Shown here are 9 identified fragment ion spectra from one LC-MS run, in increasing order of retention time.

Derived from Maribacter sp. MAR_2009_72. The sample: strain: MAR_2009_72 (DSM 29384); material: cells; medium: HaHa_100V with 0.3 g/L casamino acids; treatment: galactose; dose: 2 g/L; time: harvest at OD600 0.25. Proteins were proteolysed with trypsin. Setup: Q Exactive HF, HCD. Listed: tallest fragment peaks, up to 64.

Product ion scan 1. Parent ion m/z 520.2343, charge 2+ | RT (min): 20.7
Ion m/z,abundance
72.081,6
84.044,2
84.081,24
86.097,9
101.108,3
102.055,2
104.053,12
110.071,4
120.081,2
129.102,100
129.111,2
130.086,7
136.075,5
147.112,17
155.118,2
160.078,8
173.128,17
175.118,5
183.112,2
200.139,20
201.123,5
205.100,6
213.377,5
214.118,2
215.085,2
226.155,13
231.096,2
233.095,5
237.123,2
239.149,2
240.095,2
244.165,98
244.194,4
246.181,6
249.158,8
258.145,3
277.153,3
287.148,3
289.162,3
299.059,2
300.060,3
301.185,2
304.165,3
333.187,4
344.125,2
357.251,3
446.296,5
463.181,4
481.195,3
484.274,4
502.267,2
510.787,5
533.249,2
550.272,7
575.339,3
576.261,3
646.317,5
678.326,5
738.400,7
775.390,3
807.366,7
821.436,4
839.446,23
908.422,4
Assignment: MTEQNFNR - 90%
Mods: none
Molecular formula: C42H66N14O15S
Calculated monoisotopic mass: 1038.4553 Da
Precursor neutral mass: 1038.454 Da
Annotated peaks:
ion	m/z
immonium E-H2O	84.044
immonium E	102.055
immonium M	104.053
immonium F	120.081
y1	175.118
a2	205.100
b2-H2O	215.085
b2	233.095
y2	289.162
b3-H2O	344.125
y4-NH3	533.249
y4	550.272
y5	678.326
y6	807.366
y7	908.422

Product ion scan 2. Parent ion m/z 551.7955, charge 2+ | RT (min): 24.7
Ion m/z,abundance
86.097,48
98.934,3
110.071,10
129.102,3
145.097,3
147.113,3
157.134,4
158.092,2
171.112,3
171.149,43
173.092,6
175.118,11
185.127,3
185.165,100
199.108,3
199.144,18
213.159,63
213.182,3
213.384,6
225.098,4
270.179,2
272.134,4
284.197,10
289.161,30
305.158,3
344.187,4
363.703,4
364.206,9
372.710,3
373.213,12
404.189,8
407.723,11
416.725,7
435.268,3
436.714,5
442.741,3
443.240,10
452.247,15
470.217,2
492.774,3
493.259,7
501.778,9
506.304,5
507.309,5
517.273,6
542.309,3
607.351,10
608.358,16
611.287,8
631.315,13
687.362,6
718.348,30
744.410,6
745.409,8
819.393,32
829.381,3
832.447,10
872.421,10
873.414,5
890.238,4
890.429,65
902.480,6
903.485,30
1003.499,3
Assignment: VLATSNIDNR - 99%
Mods: none
Molecular formula: C45H79N15O17
Calculated monoisotopic mass: 1101.5778 Da
Precursor neutral mass: 1101.576 Da
Annotated peaks:
ion	m/z
immonium L/I	86.097
int. AT-CO	145.097
int. LA-CO	157.134
y1-NH3	158.092
int. AT	173.092
y1	175.118
int. LA	185.127
a2	185.165
b2	213.159
y2-NH3	272.134
b3	284.197
y2	289.161
y3	404.189
y8-H2O 2+	436.714
y9-H2O 2+	493.259
y4	517.273
y5	631.315
y6	718.348
y7	819.393
y8-H2O	872.421
y8	890.429
Probable co-eluting peptide: VVASHTAIFR (2+), giving b2 199.144, b3 270.179, y3 435.268, y4 506.304, y5 607.351, y6 744.410, y8 902.480

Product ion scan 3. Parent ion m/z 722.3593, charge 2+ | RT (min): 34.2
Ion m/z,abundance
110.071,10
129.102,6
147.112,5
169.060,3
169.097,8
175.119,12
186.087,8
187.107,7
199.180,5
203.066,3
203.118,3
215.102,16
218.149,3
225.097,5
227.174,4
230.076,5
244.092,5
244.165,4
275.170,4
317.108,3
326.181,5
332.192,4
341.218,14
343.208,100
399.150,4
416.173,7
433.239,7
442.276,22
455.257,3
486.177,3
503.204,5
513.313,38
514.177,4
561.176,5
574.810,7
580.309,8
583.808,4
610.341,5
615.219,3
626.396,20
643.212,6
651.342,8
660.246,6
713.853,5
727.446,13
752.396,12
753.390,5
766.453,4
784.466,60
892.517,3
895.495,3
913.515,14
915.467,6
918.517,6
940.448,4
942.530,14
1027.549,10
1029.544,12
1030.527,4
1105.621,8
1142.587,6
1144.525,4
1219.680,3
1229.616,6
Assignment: VDSDNEGTIAVPAR - 99%
Mods: none
Molecular formula: C59H98N18O24
Calculated monoisotopic mass: 1442.7001 Da
Precursor neutral mass: 1442.704 Da
Annotated peaks:
ion	m/z
int. PA	169.097
y1	175.119
a2	187.107
int. DS	203.066
b2	215.102
int. DN	230.076
int. NE	244.092
int. SDN	317.108
y3-NH3	326.181
y3	343.208
b4-H2O	399.150
y4	442.276
y5	513.313
b5-NH3	514.177
y6	626.396
b6	660.246
y7	727.446
y8-H2O	766.453
y8	784.466
y9-H2O	895.495
y9	913.515
y10	1027.549
y11	1142.587
y12	1229.616

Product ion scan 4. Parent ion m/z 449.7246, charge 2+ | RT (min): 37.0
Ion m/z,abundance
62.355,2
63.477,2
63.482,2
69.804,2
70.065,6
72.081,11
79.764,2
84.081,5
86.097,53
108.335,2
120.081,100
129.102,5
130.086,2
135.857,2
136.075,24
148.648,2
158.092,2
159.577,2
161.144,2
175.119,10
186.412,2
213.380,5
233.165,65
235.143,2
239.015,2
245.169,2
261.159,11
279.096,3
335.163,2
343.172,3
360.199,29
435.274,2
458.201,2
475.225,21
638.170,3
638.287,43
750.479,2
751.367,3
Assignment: FLYDANR - 99%
Mods: none
Molecular formula: C41H59N11O12
Calculated monoisotopic mass: 897.4345 Da
Precursor neutral mass: 897.435 Da
Annotated peaks:
ion	m/z
immonium L/I	86.097
immonium F	120.081
immonium Y	136.075
y1-NH3	158.092
y1	175.119
a2	233.165
b2	261.159
int. YD	279.096
y3-NH3	343.172
y3	360.199
y4-NH3	458.201
y4	475.225
y5	638.287
y6	751.367

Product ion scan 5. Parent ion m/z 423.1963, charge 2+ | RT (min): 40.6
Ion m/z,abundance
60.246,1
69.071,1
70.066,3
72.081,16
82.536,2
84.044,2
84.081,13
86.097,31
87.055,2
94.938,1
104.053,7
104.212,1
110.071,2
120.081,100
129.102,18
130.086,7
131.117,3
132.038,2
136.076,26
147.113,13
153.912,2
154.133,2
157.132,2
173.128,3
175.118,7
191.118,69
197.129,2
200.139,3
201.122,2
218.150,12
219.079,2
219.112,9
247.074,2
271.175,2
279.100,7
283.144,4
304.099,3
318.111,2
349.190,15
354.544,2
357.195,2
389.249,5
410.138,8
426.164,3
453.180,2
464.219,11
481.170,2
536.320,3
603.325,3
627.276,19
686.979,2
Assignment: AFYDMAK - 99%
Mods: none
Molecular formula: C39H56N8O11S
Calculated monoisotopic mass: 844.3789 Da
Precursor neutral mass: 844.378 Da
Annotated peaks:
ion	m/z
immonium K-NH3	84.081
immonium M	104.053
immonium F	120.081
y1-H2O	129.102
y1-NH3	130.086
immonium Y	136.076
y1	147.113
a2	191.118
y2-H2O	200.139
y2-NH3	201.122
y2	218.150
int. DM-CO	219.079
b2	219.112
int. DM	247.074
int. YD	279.100
int. DMA	318.111
y3	349.190
int. YDM	410.138
int. FYD	426.164
y4	464.219
y5	627.276

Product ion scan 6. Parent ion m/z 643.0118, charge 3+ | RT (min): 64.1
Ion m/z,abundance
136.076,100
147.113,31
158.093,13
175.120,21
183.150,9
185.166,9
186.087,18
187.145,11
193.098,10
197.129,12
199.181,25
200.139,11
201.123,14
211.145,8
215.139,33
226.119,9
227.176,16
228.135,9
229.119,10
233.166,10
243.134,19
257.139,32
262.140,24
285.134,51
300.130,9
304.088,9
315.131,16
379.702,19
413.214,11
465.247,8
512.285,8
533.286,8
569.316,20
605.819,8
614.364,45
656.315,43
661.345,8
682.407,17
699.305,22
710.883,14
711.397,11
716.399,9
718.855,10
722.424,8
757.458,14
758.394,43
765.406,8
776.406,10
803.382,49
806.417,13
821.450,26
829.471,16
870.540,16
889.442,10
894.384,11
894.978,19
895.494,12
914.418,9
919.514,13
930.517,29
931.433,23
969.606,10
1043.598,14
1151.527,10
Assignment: IILIQNDVEMPQMQVR - 90%; HFIGEDIRLEPIMLDK at M+1 - 5%
Another sequence also explains some of the peaks.
Mods: none
Molecular formula: C83H143N23O25S2
Calculated monoisotopic mass: 1926.0067 Da
Precursor neutral mass: 1926.014 Da
Annotated peaks, assuming the first:
ion	m/z
y1-NH3	158.093
y1	175.120
a2	199.181
b2	227.176
y6 2+	379.702
y4	533.286
y5	661.345
y6	758.394
y7	889.442
Probable co-eluting peptide: NANIVYTGYQFGNYFR (3+), giving b2 186.087, b3 300.130, b4 413.214, b5 512.285, y5 656.315, y6 803.382, y9 1151.527

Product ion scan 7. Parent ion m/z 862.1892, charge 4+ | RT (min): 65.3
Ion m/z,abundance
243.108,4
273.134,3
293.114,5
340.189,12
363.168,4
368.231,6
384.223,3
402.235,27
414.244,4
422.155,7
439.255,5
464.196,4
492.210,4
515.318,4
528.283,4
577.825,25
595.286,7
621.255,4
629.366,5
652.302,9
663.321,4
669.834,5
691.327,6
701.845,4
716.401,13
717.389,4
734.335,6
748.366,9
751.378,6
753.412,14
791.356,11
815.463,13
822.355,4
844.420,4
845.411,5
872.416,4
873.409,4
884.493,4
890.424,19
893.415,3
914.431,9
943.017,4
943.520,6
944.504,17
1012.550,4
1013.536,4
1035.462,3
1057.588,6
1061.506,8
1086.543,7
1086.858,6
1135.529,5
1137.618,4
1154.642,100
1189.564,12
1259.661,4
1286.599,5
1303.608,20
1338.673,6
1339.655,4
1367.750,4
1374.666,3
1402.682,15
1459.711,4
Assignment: AQYEELGVPAAKPNGDYFQNVPLEVSNLPTGK - 90%
Mods: none
Molecular formula: C155H237N39O50
Calculated monoisotopic mass: 3444.7201 Da
Precursor neutral mass: 3444.728 Da
Annotated peaks:
ion	m/z
int. QN	243.108
int. YE	293.114
int. PLE	340.189
b3	363.168
int. PAAK	368.231
y4-H2O	384.223
y4	402.235
int. YEE	422.155
int. VPLE	439.255
b4	492.210
y5	515.318
y11 2+	577.825
b5	621.255
y6	629.366
y7	716.401
b6	734.335
b7	791.356
y8	815.463
b8-H2O	872.416
b8	890.424
y9	944.504
y10	1057.588
y20-NH3 2+	1086.543
y11-NH3	1137.618
y11	1154.642
y13	1367.750

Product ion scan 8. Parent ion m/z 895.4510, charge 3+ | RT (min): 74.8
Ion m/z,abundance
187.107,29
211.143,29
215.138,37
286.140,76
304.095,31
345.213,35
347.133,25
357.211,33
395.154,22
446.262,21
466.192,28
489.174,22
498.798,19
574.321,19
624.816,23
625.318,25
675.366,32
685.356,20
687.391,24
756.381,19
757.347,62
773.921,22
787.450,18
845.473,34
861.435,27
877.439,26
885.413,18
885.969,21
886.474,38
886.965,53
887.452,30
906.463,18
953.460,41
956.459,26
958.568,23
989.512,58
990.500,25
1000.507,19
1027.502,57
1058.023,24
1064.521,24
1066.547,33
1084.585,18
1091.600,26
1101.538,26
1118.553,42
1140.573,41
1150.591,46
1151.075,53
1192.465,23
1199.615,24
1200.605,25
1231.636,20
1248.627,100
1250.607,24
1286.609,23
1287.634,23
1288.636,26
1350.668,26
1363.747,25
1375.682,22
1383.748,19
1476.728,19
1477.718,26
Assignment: LGDVSVDDLSHYAIDGTIKYDFIK - 90%
Mods: none
Molecular formula: C122H186N28O40
Calculated monoisotopic mass: 2683.3381 Da
Protein: OmpA family protein (V1I91_04845, A0ABU7IQY6)
Precursor neutral mass: 2683.331 Da
Annotated peaks:
ion	m/z
b3	286.140
y5	685.356
y13 2+	773.921
y15-NH3 2+	877.439
y15 2+	885.969
y15 2+ isotope	886.474
b19 2+	1000.507
y9	1084.585
y20 2+	1150.591
y10	1199.615
y22-H2O 2+	1248.627
y12	1383.748

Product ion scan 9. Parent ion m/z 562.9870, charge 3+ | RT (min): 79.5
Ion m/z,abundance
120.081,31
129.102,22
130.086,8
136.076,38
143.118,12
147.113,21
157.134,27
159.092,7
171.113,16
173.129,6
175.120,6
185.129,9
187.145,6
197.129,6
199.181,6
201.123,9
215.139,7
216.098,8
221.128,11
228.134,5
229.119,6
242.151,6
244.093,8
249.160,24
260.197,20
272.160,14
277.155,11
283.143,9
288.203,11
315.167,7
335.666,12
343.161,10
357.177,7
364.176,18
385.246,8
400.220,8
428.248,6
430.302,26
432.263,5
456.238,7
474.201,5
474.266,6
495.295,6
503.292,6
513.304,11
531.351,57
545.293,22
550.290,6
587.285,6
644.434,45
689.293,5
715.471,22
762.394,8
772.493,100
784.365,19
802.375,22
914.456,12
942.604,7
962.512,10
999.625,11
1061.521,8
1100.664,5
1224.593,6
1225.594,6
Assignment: IGADVMTGGLGAITGLLK - 99%
Mods: none
Molecular formula: C74H131N19O23S
Calculated monoisotopic mass: 1685.9386 Da
Protein: Probable transaldolase (tal, A0A1H4TWE6)
Precursor neutral mass: 1685.939 Da
Annotated peaks:
ion	m/z
y1-H2O	129.102
y1-NH3	130.086
a2	143.118
y1	147.113
int. AI-CO	157.134
b2	171.113
int. AI	185.129
y3 2+	187.145
int. IT-H2O	197.129
int. IT	215.139
int. TGG	216.098
int. GGL	228.134
b3	242.151
int. GAD	244.093
y2	260.197
int. ITG	272.160
int. GADV	343.161
b4	357.177
int. ITGL	385.246
y4	430.302
y5	531.351
b6	587.285
y6	644.434
y7	715.471
y8	772.493
b9-H2O	784.365
b9	802.375
y10	942.604
y11	999.625
y12	1100.664